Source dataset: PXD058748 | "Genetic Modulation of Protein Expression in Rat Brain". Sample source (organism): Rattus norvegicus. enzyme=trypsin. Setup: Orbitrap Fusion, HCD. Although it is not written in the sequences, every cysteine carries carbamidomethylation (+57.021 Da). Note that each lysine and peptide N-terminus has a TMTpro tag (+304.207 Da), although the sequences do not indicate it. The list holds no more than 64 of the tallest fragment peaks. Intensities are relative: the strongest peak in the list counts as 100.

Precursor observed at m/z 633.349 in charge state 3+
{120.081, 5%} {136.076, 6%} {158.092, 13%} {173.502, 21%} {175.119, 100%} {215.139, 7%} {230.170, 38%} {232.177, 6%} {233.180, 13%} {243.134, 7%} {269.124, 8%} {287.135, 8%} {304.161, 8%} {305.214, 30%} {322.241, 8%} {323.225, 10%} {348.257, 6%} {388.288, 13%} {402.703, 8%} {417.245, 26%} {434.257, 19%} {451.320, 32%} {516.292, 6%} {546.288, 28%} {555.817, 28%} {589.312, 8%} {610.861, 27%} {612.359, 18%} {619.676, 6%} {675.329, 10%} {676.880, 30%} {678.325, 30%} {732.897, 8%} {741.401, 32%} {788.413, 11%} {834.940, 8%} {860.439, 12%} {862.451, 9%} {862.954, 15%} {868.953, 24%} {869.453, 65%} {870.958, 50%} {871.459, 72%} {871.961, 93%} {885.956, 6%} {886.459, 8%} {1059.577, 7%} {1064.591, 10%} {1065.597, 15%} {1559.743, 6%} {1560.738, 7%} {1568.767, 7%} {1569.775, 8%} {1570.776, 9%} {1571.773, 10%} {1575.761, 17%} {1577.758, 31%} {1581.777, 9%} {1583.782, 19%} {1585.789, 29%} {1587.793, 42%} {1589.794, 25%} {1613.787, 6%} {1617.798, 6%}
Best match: EEDKIEEIER (prob. 0.99)
Formula: C69[13C]14H138N16[15N]4O29
Theoretical neutral mass: 1897.0290 Da
Explained intensity: 34%
Bond coverage: 8 of 9
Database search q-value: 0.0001
Measured neutral mass: 1897.025 Da
Peaks accounted for:
175.119 y1
304.161 y2
417.245 y3
546.288 y4
675.329 y5
788.413 y6
610.861 y7++
732.897 y9++
434.257 b1
678.325 b3
555.817 b4++
612.359 b5++
676.880 b6++
741.401 b7++
158.092 y1-NH3
287.135 y2-NH3
305.214 cleaved tag